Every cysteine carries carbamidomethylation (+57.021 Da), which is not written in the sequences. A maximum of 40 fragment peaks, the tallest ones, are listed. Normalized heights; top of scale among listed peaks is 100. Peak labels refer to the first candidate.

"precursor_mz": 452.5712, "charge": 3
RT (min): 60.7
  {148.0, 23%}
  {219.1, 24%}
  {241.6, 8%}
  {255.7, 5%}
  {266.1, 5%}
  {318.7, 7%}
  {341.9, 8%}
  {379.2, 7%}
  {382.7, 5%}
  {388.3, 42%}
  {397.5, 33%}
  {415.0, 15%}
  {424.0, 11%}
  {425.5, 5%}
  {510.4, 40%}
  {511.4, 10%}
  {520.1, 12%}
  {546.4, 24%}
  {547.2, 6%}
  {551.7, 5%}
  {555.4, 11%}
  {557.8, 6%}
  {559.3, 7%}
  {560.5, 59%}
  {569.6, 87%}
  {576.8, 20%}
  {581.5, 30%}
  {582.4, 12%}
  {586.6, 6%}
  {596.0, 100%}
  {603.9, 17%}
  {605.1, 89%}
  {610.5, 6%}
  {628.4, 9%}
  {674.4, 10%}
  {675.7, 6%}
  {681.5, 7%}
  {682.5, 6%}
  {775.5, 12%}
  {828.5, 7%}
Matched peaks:
148.0 y1 +E
219.1 y2 +A
559.3 y5 +KLV
674.4 y6 +D
775.5 y7 +T
388.3 y7++
424.0 y8++ +A
266.1 b2 +HQ
510.4 b4 +MI
255.7 b4++
581.5 b5 +A
341.9 b6++ +T
520.1 b9++ +DKL
569.6 b10++ +V
605.1 b11++ +A
828.5 y8-H2O
415.0 y8-H2O++
560.5 b10-H2O++
596.0 b11-H2O++
511.4 b4 M+1
582.4 b5 M+1
Proposed sequence: HQMIATDKLVAE (confidence 99%)
Modified residues: none | Formula: C58H98N16O19S | Calculated monoisotopic mass: 1354.6915 Da | Precursor mass error: +0.2 ppm | Bonds covered: 8 of 11 | Protein match: Heat shock protein homolog pss1 (pss1, O59838) | Location: 564-575

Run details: The sample derives from Schizosaccharomyces pombe OY26. The sample: strain: oy26; material: whole cell lysate; extract: in-gel digest with GluC. The protein sample was treated with Glu-C for digestion. Instrument used: LTQ Orbitrap Elite. Fragmentation used: CID. MS2 resolution: low (0.5 m/z tolerance).